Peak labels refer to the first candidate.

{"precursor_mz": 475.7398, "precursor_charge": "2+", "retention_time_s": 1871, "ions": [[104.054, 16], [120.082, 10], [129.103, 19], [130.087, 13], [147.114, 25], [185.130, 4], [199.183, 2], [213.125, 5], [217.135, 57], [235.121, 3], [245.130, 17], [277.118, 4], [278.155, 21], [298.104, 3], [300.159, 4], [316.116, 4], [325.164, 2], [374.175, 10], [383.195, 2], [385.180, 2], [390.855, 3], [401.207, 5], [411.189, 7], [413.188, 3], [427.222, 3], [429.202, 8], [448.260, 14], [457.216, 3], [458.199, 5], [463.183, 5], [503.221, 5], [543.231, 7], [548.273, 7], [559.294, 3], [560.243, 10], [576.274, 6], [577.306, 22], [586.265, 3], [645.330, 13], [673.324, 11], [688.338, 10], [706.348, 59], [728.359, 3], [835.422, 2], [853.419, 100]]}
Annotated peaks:
* 147.114 = y1 +K
* 278.155 = y2 +M
* 448.260 = y4 +GL
* 577.306 = y5 +E
* 706.348 = y6 +E
* 853.419 = y7 +F
* 245.130 = b2 +PF
* 374.175 = b3 +E
* 503.221 = b4 +E
* 560.243 = b5 +G
* 673.324 = b6 +L
* 129.103 = y1-18
* 130.087 = y1-17
* 559.294 = y5-18
* 688.338 = y6-18
* 217.135 = a2
* 645.330 = a6
* 277.118 = internal FE
* 298.104 = internal EEG-18
* 300.159 = internal EGL
* 316.116 = internal EEG
* 429.202 = internal EEGL
* 463.183 = internal FEEG
* 104.054 = M immonium
* 120.082 = F immonium
What it could be:
1) PFEEGLMK (prob. 0.99)
Modifications: none; Calculated monoisotopic mass: 949.4579 Da; Bonds covered: 7 of 7; Precursor neutral mass: 949.465 Da; Termini: one end was not made by the enzyme; Order not fixed by the main ion series: none

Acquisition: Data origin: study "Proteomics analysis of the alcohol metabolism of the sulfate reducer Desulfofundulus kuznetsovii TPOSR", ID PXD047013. Derived from Desulfofundulus sp. TPOSR. Sample conditions: strain: TPOSR (DSM 110707); genome: GCF_011393055.1; material: cells; treatment: methanol (20 mM) as electron donor; time: mid-exponential phase. Enzyme used for proteolysis: trypsin. Spectra were recorded on Orbitrap Exploris 480 using HCD fragmentation.